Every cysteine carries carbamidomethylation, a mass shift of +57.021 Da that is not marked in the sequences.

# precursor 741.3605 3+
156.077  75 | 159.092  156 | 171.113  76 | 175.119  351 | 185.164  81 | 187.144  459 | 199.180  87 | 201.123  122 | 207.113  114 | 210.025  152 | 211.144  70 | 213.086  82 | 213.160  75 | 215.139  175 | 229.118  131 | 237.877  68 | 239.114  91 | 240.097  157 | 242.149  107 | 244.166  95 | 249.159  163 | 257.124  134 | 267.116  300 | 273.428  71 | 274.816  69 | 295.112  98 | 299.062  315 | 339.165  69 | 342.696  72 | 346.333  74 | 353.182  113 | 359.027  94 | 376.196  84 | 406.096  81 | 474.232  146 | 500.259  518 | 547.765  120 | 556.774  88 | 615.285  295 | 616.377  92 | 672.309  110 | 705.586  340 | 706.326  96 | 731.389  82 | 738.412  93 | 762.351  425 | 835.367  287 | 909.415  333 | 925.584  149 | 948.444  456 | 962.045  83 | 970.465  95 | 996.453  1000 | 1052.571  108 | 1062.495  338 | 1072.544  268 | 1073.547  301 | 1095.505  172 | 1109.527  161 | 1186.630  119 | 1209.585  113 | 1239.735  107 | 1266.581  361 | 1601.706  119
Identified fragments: y1 = 175.12 | int(LS) = 201.12 | b2-H2O = 239.11 | b2-NH3 = 240.10 | int(QI) = 242.15 | b2 = 257.12 | b3-NH3 = 353.18 | b8-H2O 2+ = 474.23 | y4 = 500.26 | b9-H2O 2+ = 547.77 | b9 2+ = 556.77 | y5 = 615.29 | y6 = 762.35 | y7 = 909.42 | b8-NH3 = 948.44 | y8 = 996.45 | b9-NH3 = 1095.51 | y9 = 1109.53 | y13 = 1601.71
Peptide call: QQILHSEEFLSFFDHSTR via the M+1 peak
How sure: 90%
Share of listed intensity explained: 43%
Source protein: Cytoplasmic dynein 1 intermediate chain 2 (DYNC1I2, Q13409)
Residues: 214-231
Taxon: Homo sapiens
Neutral mass: 2221.060 Da (M+1 peak)
Order taken from the database: I3-H5, S6-F9, H15-T17

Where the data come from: The specimen is from Homo sapiens. Conditioned medium fractionated with 30 kDa and 3 kDa spin filters; cell lysate short SDS-PAGE and in-gel digestion; nanoUPLC C18 reversed phase coupled to a Q Exactive Plus, positive mode, top-12 HCD, label-free. Sample details: strain: primary adipose-derived stem cells; medium: StemPro E8 serum- and albumin-free medium; time: 24 h preconditioning; method: nanoUPLC C18 reversed phase, Q Exactive Plus, positive mode, label-free. Digestion of the proteins employed trypsin. Fragmentation = HCD.